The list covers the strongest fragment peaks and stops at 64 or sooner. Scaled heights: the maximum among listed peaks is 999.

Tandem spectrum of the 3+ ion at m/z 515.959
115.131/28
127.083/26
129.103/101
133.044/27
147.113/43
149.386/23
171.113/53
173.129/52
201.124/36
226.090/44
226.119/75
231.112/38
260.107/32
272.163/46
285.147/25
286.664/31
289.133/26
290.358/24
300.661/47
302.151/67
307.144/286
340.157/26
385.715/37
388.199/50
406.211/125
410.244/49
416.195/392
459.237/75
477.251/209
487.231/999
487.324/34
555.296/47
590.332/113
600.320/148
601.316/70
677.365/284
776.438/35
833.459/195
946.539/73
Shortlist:
* [Delta:H(2)C(2)]-FGANAILGVSLAVC[Carbamidomethyl]K, 0.90
Modified residues: an acetaldehyde adduct on the N-terminus and carbamidomethylation on C14
Calculated monoisotopic mass: 1544.8385 Da
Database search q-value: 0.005
Measured neutral mass: 1544.855 Da
Order taken from the database: F1-G2
Interpreted peaks:
115.131/28 <?>
127.083/26 <?>
129.103/101 <y1-H2O>
133.044/27 <immonium C(cam)>
147.113/43 <y1>
149.386/23 <?>
171.113/53 <internal LG>
173.129/52 <internal SL-CO>
201.124/36 <internal SL>
226.090/44 <?>
226.119/75 <?>
231.112/38 <b2>
260.107/32 <internal VC[Carbamidomethyl]>
272.163/46 <internal SLA>
285.147/25 <?>
286.664/31 <?>
289.133/26 <y2-H2O>
290.358/24 <?>
300.661/47 <?>
302.151/67 <b3>
307.144/286 <y2>
340.157/26 <?>
385.715/37 <?>
388.199/50 <a4>
406.211/125 <y3>
410.244/49 <?>
416.195/392 <b4>
459.237/75 <y4-H2O>
477.251/209 <y4>
487.231/999 <b5>
487.324/34 <?>
555.296/47 <?>
590.332/113 <y5>
600.320/148 <b6>
601.316/70 <?>
677.365/284 <y6>
776.438/35 <y7>
833.459/195 <y8>
946.539/73 <y9>

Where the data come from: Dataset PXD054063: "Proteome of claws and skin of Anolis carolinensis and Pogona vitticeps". Species in the dataset: Anolis carolinensis and Pogona vitticeps. The sample: material: back skin. The digestion used trypsin. These are HCD spectra acquired on Orbitrap Exploris 480.